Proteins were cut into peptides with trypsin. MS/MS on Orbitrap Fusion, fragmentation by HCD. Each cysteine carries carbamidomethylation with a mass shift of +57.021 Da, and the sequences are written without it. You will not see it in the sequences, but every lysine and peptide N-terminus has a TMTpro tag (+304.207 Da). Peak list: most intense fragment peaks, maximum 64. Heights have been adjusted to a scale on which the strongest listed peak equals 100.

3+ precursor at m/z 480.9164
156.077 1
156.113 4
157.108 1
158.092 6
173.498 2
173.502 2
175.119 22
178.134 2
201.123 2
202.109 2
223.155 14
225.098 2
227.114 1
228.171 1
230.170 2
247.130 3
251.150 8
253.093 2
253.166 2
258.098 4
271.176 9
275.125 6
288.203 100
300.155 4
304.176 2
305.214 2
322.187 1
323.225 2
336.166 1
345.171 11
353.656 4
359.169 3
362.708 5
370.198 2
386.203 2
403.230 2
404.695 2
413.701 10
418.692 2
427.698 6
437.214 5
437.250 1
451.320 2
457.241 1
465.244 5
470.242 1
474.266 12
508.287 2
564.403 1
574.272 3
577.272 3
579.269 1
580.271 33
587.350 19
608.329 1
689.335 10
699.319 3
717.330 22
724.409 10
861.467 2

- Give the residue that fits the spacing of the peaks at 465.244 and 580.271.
  It works out to 115.027, which fits aspartate (D) (residue mass 115.027).

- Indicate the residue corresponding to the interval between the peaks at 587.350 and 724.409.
  The gap equals 137.059 and corresponds to histidine (H), which has a residue mass of 137.059.

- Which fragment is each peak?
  [(288.203, "y2"), (580.271, "b2"), (175.119, "y1"), (717.330, "b3"), (587.350, "y5"), (223.155, "internal HI-CO"), (474.266, "y4"), (689.335, "a3"), (724.409, "y6"), (271.176, "y2-NH3"), (251.150, "internal HI"), (427.698, "b4^2"), (158.092, "y1-NH3"), (275.125, "internal HH"), (437.214, "internal HIAD"), (362.708, "y6^2"), (465.244, "b1"), (300.155, "internal IAD"), (699.319, "b3-H2O"), (359.169, "b3^2"), (247.130, "internal HH-CO"), (577.272, "b7^2"), (403.230, "y3"), (861.467, "y7"), (305.214, "whole tag"), (225.098, "internal DH-CO"), (386.203, "y3-NH3"), (253.093, "internal DH"), (418.692, "b4-H2O^2"), (437.250, "a1"), (157.108, "y1-H2O"), (322.187, "internal HIA"), (457.241, "y4-NH3")]

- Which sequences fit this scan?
  CDHHIADLR (confident, 99%)

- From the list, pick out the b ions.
  b1, b2, b3, b4 and b7.